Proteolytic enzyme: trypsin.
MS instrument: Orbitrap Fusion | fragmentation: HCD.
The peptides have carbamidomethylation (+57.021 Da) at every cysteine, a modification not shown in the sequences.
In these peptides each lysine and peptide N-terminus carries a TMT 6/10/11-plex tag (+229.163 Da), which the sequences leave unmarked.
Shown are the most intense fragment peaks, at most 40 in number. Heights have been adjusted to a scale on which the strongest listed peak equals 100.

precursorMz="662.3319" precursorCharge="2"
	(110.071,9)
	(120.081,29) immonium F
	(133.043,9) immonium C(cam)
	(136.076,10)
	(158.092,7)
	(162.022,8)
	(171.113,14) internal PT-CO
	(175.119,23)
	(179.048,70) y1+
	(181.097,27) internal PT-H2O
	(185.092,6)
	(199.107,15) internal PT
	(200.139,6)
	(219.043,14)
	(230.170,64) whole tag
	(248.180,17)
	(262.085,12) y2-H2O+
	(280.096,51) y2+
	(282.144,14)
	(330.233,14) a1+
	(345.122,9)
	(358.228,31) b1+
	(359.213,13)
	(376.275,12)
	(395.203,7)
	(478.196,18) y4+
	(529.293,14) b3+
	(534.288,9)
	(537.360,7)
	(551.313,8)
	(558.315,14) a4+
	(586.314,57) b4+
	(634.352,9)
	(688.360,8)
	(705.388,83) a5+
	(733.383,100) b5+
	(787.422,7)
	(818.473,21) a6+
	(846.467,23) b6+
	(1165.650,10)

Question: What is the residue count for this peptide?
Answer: 10 residues long.

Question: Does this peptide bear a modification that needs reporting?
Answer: No, nothing to report.

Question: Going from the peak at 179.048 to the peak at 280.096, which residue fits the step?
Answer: The residue matching the gap of 101.048 is threonine (T), residue mass 101.048.

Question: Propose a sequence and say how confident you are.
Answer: QGNGFIPTTC
Conf.: high, 99%

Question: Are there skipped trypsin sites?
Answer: There are none.

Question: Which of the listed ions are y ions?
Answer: y1, y2 and y4.

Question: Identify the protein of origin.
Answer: Troponin C, isoform 3 (TpnC73F, P47949), residues 102 to 111.